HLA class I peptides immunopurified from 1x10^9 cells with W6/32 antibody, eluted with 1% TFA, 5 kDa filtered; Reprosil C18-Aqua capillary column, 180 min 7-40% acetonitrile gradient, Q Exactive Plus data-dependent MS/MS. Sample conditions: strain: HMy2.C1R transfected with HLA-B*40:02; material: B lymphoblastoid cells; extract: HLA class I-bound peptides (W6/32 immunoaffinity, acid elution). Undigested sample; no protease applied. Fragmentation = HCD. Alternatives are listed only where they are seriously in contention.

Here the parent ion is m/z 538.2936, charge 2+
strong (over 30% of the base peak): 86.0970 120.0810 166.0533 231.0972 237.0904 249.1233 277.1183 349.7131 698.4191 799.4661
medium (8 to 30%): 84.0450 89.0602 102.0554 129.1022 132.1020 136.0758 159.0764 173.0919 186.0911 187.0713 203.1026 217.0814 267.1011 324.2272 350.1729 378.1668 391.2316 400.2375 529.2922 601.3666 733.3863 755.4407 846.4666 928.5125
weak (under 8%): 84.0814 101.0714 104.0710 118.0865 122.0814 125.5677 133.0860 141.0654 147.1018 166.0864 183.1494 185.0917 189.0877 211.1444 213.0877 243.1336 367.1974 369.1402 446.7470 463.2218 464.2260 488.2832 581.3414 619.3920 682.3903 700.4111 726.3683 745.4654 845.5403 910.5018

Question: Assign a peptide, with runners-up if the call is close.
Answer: {"FETPLRVDV": "near certain, 99%"}

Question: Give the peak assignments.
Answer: y1 (118.09), y4 (488.28), y5 (601.37), y6 (698.42), y6^2+ (349.71), y7 (799.47), y7^2+ (400.24), y8 (928.51), b2 (277.12), b3 (378.17), y7-H2O^2+ (391.23), y8-H2O (910.50), a2 (249.12), a3 (350.17), p-H2O^2+ (529.29), internal PL-CO (183.15), internal ET-CO (203.10), internal PL (211.14), internal ET-H2O (213.09), internal ET (231.10), internal PLRVD (581.34), Imm-E-H2O (84.05), Imm-L/I (86.10), Imm-E (102.06), Imm-F (120.08)

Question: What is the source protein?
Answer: Eukaryotic translation initiation factor 4 gamma 1 (EIF4G1, Q04637), residues 1493 to 1501.

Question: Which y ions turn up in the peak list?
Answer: y1, y4, y5, y6, y7 and y8.